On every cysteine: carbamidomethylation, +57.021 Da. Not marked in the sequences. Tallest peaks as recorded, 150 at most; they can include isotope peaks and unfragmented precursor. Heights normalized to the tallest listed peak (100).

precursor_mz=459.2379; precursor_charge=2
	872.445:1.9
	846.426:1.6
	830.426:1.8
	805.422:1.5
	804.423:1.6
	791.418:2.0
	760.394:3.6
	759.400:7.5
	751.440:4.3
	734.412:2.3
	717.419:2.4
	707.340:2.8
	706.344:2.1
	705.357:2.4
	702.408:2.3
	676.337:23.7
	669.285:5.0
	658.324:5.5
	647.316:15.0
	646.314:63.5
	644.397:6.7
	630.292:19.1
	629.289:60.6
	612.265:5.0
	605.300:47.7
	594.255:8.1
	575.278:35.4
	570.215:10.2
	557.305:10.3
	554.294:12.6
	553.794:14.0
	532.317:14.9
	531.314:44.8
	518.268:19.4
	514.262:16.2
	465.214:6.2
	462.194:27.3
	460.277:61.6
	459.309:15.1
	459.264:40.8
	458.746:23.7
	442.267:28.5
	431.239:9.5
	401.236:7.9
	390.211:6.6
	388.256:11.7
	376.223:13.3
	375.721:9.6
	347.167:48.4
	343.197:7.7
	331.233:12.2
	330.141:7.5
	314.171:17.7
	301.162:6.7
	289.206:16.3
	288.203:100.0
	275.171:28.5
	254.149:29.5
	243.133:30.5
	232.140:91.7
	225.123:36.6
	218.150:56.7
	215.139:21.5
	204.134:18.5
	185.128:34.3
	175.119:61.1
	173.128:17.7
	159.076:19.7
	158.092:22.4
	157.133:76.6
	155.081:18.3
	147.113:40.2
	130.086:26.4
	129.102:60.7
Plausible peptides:
- ASIAIDN(+0.98)GR 0.99
Chemical formula: C37H64N12O15 | Theoretical neutral mass: 916.4614 Da | Share of listed intensity explained: 31% | Bonds covered: 8 of 8 | Neutral mass: 916.461 Da | Order taken from the database: none
Identified fragments: 158.09 is y1-NH3 | 159.08 is b2 | 175.12 is y1 | 232.14 is y2 | 254.15 is b3-H2O | 330.14 is y3-NH3 | 343.20 is b4 | 347.17 is y3 | 462.19 is y4 | 575.28 is y5 | 629.29 is y6-NH3 | 630.29 is y6-NH3 13C | 646.31 is y6 | 647.32 is y6 13C | 759.40 is y7 | 846.43 is y8

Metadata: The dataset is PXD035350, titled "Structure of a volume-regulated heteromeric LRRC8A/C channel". The study covers Homo sapiens and Mus musculus. Affinity-purified LRRC8A/C volume-regulated anion channel complexes from HEK293 cells (endogenous or overexpressed) were analysed by targeted mass spectrometry. Heavy-labelled reference peptides were used to determine the absolute ratio of LRRC8A to LRRC8C subunits. Digestion: trypsin. For these measurements the instrument was Orbitrap Exploris 480.